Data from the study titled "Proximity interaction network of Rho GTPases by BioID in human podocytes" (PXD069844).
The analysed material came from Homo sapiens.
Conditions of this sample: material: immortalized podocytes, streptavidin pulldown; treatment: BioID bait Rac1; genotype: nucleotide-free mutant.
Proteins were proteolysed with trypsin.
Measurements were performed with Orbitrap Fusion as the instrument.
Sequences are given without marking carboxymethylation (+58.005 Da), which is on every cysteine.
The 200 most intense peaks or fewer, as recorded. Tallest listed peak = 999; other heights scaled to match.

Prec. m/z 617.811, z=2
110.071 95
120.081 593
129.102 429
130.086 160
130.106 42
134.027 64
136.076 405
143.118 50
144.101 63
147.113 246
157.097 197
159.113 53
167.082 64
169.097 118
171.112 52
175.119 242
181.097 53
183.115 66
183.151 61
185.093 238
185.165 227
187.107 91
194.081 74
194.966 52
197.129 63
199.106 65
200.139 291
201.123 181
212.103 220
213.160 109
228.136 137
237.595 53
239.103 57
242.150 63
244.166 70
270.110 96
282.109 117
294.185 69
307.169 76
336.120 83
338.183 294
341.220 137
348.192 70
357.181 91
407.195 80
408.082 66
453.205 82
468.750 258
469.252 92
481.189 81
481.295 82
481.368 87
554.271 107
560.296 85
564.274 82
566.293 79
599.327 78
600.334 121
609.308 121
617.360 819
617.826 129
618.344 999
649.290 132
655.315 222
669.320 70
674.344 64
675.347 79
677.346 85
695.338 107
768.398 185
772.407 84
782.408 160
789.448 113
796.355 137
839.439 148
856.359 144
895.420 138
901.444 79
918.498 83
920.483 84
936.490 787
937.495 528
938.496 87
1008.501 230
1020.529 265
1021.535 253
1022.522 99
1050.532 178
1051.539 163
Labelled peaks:
| m/z | ion |
|---|---|
| 147.113 | y1 +K |
| 407.195 | y3 +CV |
| 554.271 | y4 +F |
| 655.315 | y5 +T |
| 768.398 | y6 +L |
| 839.439 | y7 +A |
| 936.490 | y8 +P |
| 468.750 | y8(2+) |
| 1050.532 | y9 +N |
| 185.093 | b2 +SP |
| 129.102 | y1-H2O |
| 130.086 | y1-NH3 |
| 167.082 | b2-H2O |
| 282.109 | b3-NH3 |
| 157.097 | a2 |
| 609.308 | parent-NH3(2+) |
| 120.081 | F immonium |
| 130.106 | y1-H2O 13C |
| 469.252 | y8(2+) 13C |
| 937.495 | y8 13C |
| 938.496 | y8 13C2 |
| 1051.539 | y9 13C |
Top candidate: SPNPALTFCVK (prob. 0.99)
Modifications: only the fixed ones; Molecular formula: C55H87N13O17S; Cleavages seen: 8 of 10; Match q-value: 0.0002; Protein match: Pleckstrin homology-like domain family B member 1 (PHLDB1, Q86UU1); Residues: 1332-1342; Precursor neutral mass: 1233.607 Da; Order taken from the database: S1-P2, C9-V10